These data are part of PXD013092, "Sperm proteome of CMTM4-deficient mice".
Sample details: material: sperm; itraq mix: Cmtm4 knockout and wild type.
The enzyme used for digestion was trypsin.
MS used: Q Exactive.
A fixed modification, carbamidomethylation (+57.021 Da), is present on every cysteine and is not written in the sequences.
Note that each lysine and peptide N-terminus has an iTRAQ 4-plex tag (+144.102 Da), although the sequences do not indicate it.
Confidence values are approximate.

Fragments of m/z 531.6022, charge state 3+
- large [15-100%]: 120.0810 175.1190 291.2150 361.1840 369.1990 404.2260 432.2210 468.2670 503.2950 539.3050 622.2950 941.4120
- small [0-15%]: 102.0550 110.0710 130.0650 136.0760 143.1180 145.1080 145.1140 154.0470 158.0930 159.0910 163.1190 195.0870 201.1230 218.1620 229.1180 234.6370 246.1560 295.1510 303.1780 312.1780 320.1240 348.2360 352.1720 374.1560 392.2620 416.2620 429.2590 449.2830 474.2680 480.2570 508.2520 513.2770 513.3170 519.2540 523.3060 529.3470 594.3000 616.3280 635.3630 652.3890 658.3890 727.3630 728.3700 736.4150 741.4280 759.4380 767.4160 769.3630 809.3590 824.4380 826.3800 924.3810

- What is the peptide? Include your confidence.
  TDFNFGDIAVGHR [99%]

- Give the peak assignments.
  175.1190 = y1, 312.1780 = y2, 369.1990 = y3, 468.2670 = y4, 234.6370 = y4(2+), 539.3050 = y5, 652.3890 = y6, 767.4160 = y7, 824.4380 = y8, 246.1560 = b1, 361.1840 = b2, 508.2520 = b3, 622.2950 = b4, 769.3630 = b5, 826.3800 = b6, 941.4120 = b7, 158.0930 = y1-NH3, 295.1510 = y2-NH3, 352.1720 = y3-NH3, 635.3630 = y6-NH3, 809.3590 = b6-NH3, 924.3810 = b7-NH3, 218.1620 = a1, 480.2570 = a3, 594.3000 = a4, 195.0870 = int GH, 201.1230 = int DI-CO, 229.1180 = int DI, 320.1240 = int FGD, 110.0710 = imm. H, 120.0810 = imm. F, 145.1080 = intact tag

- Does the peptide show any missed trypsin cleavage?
  No, none.

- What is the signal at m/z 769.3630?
  It is b5 at m/z 769.3630: the first 5 residues (TDFNF), charge 1+.

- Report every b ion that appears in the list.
  b1, b2, b3, b4, b5, b6 and b7.